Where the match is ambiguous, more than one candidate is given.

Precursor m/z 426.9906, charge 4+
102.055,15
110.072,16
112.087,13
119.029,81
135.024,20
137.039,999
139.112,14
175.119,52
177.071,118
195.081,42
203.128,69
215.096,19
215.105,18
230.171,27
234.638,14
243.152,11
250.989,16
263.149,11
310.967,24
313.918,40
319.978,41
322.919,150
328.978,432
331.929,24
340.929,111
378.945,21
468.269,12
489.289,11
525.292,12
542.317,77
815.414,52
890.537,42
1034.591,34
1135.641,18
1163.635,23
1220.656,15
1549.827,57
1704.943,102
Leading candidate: [+229.1629]-TSK[+229.1629]DSGEGPGRR - 90%
Modifications: a TMT 6/10/11-plex tag on the N-terminus and a TMT 6/10/11-plex tag on K3
Formula: C64[13C]8H123N21[15N]2O24
Mass error: +0.7 ppm
Matched intensity: 19%
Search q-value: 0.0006
Protein: F-box/LRR-repeat protein 19 (FBXL19, Q6PCT2)
Taxon: Homo sapiens
Order taken from the database: T1-D4, P9-R11
Marked peaks:
175.119 y1
243.152 y4++
542.317 y5
815.414 y8
890.537 b4
489.289 b5++
1034.591 b6
1163.635 b7
1220.656 b8
468.269 y4-NH3
234.638 y4-NH3++
525.292 y5-NH3
263.149 y5-NH3++
1135.641 a7
1704.943 precursor
102.055 immonium E
112.087 immonium R-NH3
230.171 tag ion

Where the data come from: The biological material was derived from Homo sapiens. Proteins were proteolysed with trypsin. The spectra were recorded on Q Exactive HF-X. Charge deconvolution was applied to those fragments whose charge was readable.